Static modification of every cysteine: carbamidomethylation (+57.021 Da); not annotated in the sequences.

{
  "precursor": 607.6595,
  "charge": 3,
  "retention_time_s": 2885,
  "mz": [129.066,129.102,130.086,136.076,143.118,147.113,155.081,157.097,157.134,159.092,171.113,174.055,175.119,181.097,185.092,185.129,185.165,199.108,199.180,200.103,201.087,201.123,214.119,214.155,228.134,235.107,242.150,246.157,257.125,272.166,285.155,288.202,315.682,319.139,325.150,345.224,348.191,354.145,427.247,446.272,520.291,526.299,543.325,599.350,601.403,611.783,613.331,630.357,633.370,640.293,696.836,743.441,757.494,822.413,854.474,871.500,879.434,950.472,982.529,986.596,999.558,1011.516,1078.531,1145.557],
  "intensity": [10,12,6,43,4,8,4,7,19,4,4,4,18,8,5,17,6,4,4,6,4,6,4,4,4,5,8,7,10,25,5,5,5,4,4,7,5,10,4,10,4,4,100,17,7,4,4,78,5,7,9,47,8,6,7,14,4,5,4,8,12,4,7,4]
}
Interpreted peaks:
175.119: y1
246.157: y2
345.224: y3
446.272: y4
543.325: y5
272.166: y5^2
630.357: y6
315.682: y6^2
743.441: y7
871.500: y8
999.558: y10
185.129: b2
348.191: b3
822.413: b7
879.434: b8
950.472: b9
1078.531: b10
526.299: y5-NH3
613.331: y6-NH3
854.474: y8-NH3
427.247: y8-H2O^2
982.529: y10-NH3
157.134: a2
129.066: int(GA)
129.102: int(GV-CO)
143.118: int(VA-CO)
157.097: int(GV)
171.113: int(VA)
181.097: int(PT-H2O)
185.092: int(SP)
199.108: int(PT)
200.103: int(AQ)
201.123: int(LS)
214.119: int(GVG)
214.155: int(QL-CO)
228.134: int(VGA)
235.107: int(AY)
242.150: int(QL)
257.125: int(GAQ)
285.155: int(QGV)
319.139: int(W[+3.9949]Q)
354.145: int(YW[+3.9949])
136.076: Y immonium
159.092: W immonium
First choice: LAYW[+3.9949]QGVGAQLSPTVAR
Confidence: 0.85
Alternatives: another sequence or form (confidence 0.15)
Mods: oxidation to kynurenine on W4
Elemental formula: C82H129N23O24
Precursor mass error: -0.8 ppm
Intensity explained: 83%
Cleavages seen: 12 of 16
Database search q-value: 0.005
Protein match: Small ribosomal subunit protein bS16 (rpsP, Q0KD81)
Location: 57-73
Neutral mass: 1819.957 Da

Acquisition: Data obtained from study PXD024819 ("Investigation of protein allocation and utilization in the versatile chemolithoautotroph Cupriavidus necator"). Origin (species): Cupriavidus necator H16. Conditions of this sample: strain: H16 (DSM 428); genome: GCA_000009285.2; material: whole cells; setting: chemostat steady state; medium: minimal medium, ammonium limitation (fructose carbon source); dilution rate: 0.20 per hour. The protease used was trypsin. MS2 spectra: HCD, acquired on Q Exactive HF.